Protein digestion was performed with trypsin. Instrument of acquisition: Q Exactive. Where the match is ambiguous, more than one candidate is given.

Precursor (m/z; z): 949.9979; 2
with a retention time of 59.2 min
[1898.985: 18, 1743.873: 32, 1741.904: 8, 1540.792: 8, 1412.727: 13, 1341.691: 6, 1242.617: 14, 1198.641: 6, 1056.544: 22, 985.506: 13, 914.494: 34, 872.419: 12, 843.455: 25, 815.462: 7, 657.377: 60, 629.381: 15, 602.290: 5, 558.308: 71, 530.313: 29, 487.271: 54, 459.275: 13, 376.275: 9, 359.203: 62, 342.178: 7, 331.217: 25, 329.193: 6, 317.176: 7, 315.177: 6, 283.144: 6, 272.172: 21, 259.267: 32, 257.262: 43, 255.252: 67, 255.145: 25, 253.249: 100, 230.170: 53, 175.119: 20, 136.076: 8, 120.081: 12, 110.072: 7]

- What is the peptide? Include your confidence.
  [+229.1629]-EQAVWALGNVAGDSPR, very strong

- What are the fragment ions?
  175.119: y(1)
230.170: cleaved tag
255.145: y(2)-NH3
272.172: y(2)
331.217: a(1)
342.178: y(3)-NH3
359.203: y(3)
459.275: a(2)
487.271: b(2)
530.313: a(3)
558.308: b(3)
602.290: y(6)
629.381: a(4)
657.377: b(4)
815.462: a(5)
843.455: b(5)
872.419: y(9)
914.494: b(6)
985.506: y(10)
1056.544: y(11)
1198.641: b(9)
1242.617: y(12)
1341.691: y(13)
1412.727: y(14)
1540.792: b(13)
1898.985: precursor

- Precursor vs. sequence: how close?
  That is an error of -1.9 ppm, since the calculated m/z is 949.9997.

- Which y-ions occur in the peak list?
  y1, y2, y3, y6, y9, y10, y11, y12, y13 and y14.

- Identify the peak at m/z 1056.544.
  m/z 1056.544 = y(11); the last 11 residues (ALGNVAGDSPR), charge 1+.